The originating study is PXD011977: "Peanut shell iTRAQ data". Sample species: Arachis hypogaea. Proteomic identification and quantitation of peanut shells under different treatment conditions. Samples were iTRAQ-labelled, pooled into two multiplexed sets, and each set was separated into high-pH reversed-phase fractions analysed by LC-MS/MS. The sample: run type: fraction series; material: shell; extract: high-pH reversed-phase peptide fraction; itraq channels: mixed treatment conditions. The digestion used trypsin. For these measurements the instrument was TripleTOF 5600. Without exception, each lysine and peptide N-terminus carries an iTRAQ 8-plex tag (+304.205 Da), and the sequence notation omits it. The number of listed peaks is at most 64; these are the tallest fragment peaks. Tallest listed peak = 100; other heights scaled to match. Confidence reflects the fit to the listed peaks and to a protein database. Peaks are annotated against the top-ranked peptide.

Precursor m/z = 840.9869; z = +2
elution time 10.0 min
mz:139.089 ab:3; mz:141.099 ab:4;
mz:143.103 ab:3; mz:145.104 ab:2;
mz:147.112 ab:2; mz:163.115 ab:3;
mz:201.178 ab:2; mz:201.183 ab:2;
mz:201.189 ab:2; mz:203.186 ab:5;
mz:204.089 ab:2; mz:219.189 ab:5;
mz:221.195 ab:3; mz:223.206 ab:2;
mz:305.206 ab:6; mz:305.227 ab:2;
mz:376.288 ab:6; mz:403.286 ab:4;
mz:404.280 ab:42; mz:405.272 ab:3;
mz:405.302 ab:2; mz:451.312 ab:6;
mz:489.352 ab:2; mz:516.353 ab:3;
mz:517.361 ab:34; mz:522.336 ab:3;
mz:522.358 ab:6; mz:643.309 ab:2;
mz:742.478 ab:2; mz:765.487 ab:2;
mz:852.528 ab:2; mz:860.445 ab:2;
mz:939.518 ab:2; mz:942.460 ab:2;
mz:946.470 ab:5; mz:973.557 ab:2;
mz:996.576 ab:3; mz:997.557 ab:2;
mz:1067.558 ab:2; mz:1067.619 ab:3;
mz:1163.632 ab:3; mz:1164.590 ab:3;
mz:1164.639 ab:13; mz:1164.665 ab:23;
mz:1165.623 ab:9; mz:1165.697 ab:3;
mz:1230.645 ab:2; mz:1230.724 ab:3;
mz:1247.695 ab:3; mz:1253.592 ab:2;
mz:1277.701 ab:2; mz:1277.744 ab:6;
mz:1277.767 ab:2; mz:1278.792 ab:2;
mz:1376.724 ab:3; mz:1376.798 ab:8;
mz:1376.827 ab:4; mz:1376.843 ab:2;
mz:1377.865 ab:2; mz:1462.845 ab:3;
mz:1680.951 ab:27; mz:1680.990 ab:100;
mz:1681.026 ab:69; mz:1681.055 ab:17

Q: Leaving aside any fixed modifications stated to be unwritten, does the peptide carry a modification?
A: No, nothing to report.

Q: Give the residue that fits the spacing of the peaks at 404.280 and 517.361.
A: gap=113.081; residue=leucine or isoleucine (L/I); residue mass=113.084

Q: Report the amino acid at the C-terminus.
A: Lysine, K.

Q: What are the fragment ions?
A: 376.288 = a1, 404.280 = b1, 451.312 = y1, 517.361 = b2, 522.358 = y2, 742.478 = b5, 765.487 = y5, 852.528 = y6, 996.576 = y8, 1067.619 = y9, 1164.665 = y10, 1230.724 = b11, 1277.744 = y11, 1681.026 = precursor

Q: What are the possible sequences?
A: VIPAGSSSGVAK
Match confidence: very strong

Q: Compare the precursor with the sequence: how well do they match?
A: Taking 841.0088 as the calculated m/z, the error equals -26.1 ppm.

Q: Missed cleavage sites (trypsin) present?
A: None.